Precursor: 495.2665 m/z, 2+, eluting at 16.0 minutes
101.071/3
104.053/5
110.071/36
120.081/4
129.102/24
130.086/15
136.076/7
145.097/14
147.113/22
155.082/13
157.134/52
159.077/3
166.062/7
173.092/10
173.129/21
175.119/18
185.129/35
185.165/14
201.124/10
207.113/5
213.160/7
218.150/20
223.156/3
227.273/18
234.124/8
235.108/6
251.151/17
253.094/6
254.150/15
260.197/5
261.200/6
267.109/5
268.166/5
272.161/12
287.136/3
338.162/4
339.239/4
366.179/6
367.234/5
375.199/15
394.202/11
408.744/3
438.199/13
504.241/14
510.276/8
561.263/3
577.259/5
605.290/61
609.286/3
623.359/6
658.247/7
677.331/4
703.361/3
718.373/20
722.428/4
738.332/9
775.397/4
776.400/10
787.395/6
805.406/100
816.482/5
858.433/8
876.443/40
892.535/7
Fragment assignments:
y1 +R	175.119
y3 +AE	375.199
y4 +E	504.241
y5 +T	605.290
y6 +L	718.373
y7 +S	805.406
y8 +A	876.443
b2 +LA	185.129
b3 +S	272.161
y2-17	287.136
y7-18	787.395
y7-18(2+)	394.202
y8-18	858.433
b3-18	254.150
b4-18	367.234
a2	157.134
int AS	159.077
int SL-28	173.129
int SL	201.124
Ranking:
  LASLTEAER, 99%
Elemental formula: C41H72N12O16 | Calculated monoisotopic mass: 988.5189 Da | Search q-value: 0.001 | Precursor neutral mass: 988.518 Da

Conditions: The proteins underwent trypsin digestion. Spectra were acquired by HCD fragmentation.